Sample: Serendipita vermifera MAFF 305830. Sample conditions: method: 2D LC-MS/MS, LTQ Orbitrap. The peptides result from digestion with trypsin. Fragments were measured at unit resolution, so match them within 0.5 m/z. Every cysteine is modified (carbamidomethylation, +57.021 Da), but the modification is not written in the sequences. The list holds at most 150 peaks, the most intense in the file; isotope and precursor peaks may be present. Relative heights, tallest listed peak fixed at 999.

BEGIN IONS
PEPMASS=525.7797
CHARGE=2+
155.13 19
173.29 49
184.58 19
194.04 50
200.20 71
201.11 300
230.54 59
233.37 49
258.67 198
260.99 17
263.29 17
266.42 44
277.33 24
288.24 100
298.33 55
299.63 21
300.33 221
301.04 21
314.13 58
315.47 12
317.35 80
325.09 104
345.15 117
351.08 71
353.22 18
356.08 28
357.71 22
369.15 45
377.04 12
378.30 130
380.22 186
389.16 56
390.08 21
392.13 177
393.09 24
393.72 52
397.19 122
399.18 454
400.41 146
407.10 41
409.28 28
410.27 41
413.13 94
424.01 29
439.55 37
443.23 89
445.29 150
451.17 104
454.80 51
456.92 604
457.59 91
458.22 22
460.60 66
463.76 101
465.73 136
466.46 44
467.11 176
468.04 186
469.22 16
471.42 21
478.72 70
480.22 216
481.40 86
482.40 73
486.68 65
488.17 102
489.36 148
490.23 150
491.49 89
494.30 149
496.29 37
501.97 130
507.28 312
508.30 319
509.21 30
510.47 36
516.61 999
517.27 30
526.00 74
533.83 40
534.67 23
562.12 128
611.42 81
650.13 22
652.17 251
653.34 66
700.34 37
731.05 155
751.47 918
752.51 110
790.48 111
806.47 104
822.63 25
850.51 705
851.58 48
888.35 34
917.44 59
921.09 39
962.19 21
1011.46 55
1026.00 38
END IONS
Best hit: AEVVYDVGAK
How sure: strong
Elemental formula: C47H75N11O16; Matched intensity: 38%; Backbone bonds with an ion: 5 of 9; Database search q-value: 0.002; Protein: Probable alpha/beta-glucosidase agdC (M408DRAFT_328656, A0A0C2XLJ6); Taxon: Serendipita vermifera; Neutral mass: 1049.545 Da
Fragment ions:
p-H2O(2+) 516.61
y_7 751.47
y_8 850.51
b_4 399.18
b_2 201.11
y_6 652.17
b_3 300.33
y_9(2+) 490.23
y_5 489.36
y_7 iso1 752.51
y_2-H2O 200.20
y_6 iso1 653.34
y_8 iso1 851.58